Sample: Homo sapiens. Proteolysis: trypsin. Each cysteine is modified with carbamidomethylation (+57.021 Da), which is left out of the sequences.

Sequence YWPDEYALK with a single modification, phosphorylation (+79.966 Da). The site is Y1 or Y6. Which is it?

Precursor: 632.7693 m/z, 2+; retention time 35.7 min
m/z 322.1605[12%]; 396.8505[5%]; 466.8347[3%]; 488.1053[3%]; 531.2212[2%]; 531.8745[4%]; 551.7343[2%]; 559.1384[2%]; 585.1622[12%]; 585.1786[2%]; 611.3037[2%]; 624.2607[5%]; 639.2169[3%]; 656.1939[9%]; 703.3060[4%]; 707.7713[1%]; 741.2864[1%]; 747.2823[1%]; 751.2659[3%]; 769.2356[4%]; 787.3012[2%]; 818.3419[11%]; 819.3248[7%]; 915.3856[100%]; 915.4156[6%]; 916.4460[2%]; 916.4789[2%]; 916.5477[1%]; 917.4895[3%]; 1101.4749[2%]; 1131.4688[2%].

Placement on Y6 fits y5 at 703.3060, y6 at 818.3419 and y7 at 915.3856; placement on Y1 does not. Result: site Y6, YWPDEY(ph)ALK.

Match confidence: 99%
Peak identities:
- 322.1605: a2
- 488.1053: DEY(ph) internal
- 585.1622: PDEY(ph) internal
- 624.2607: precursor-NH3++
- 656.1939: PDEY(ph)A internal
- 703.3060: y5
- 818.3419: y6
- 915.3856: y7
- 1101.4749: y8